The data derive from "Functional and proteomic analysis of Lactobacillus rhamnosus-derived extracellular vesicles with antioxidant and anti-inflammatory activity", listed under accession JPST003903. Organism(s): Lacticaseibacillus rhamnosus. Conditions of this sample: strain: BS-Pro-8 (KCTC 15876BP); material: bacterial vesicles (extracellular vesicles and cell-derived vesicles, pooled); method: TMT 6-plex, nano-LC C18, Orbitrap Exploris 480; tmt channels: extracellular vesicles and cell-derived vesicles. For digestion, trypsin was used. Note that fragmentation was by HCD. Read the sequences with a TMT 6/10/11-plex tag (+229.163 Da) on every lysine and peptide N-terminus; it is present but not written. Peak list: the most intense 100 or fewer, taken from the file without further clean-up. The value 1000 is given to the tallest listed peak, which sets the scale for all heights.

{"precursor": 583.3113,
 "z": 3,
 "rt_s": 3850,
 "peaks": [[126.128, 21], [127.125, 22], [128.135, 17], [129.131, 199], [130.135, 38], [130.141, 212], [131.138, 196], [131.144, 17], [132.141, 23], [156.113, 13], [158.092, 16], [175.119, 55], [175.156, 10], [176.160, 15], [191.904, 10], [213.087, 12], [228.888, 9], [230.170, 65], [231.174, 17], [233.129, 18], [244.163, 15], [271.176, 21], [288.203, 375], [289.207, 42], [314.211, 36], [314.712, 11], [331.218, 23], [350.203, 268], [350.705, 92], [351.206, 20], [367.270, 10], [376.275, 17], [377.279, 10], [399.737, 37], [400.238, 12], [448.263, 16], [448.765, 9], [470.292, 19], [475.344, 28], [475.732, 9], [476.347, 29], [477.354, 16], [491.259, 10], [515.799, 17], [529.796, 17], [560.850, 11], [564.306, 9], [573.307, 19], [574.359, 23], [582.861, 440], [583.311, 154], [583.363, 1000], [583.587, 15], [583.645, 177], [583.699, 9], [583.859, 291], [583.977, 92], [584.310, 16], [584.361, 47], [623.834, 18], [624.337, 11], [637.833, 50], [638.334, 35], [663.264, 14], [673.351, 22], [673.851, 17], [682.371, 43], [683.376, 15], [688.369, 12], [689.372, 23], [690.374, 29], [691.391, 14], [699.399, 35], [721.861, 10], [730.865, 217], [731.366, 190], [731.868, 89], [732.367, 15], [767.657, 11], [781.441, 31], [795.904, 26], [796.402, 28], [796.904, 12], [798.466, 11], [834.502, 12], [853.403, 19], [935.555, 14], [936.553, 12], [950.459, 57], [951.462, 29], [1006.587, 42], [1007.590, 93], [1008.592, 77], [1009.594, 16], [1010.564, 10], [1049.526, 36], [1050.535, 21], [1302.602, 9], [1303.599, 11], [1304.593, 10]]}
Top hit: TRPDVPYSEADLR
Estimated probability: 0.99
Runners-up: none found
Precursor mass error: +1.0 ppm | Explained intensity: 56% | Order not fixed by the main ion series: P3-D4
Matched peaks: 175.119 -> y1+, 288.203 -> y2+, 853.403 -> y7+, 950.459 -> y8+, 475.732 -> y8++, 1049.526 -> y9+, 331.218 -> b1+, 244.163 -> b2++, 699.399 -> b4+, 350.203 -> b4++, 798.466 -> b5+, 399.737 -> b5++, 448.263 -> b6++, 529.796 -> b7++, 573.307 -> b8++, 637.833 -> b9++, 673.351 -> b10++, 730.865 -> b11++, 158.092 -> y1-NH3+, 271.176 -> y2-NH3+, 470.292 -> b2-NH3+, 682.371 -> b4-NH3+, 781.441 -> b5-NH3+, 564.306 -> b8-H2O++, 721.861 -> b11-H2O++, 583.311 -> prec+++, 213.087 -> int. PD, 663.264 -> int. PYSEAD, 230.170 -> tag ion, 126.128 -> reporter, 127.125 -> reporter, 128.135 -> reporter, 129.131 -> reporter, 130.135 -> reporter, 130.141 -> reporter, 131.138 -> reporter, 131.144 -> reporter, 132.141 -> reporter 13C, 231.174 -> tag ion 13C, 289.207 -> y2+ 13C, 350.705 -> b4++ 13C, 351.206 -> b4++ 13C2, 400.238 -> b5++ 13C, 448.765 -> b6++ 13C, 583.645 -> prec+++ 13C, 583.977 -> prec+++ 13C2, 584.310 -> prec+++ 13C3, 638.334 -> b9++ 13C, 673.851 -> b10++ 13C, 683.376 -> b4-NH3+ 13C, 731.366 -> b11++ 13C, 731.868 -> b11++ 13C2, 732.367 -> b11++ 13C3, 951.462 -> y8+ 13C, 1050.535 -> y9+ 13C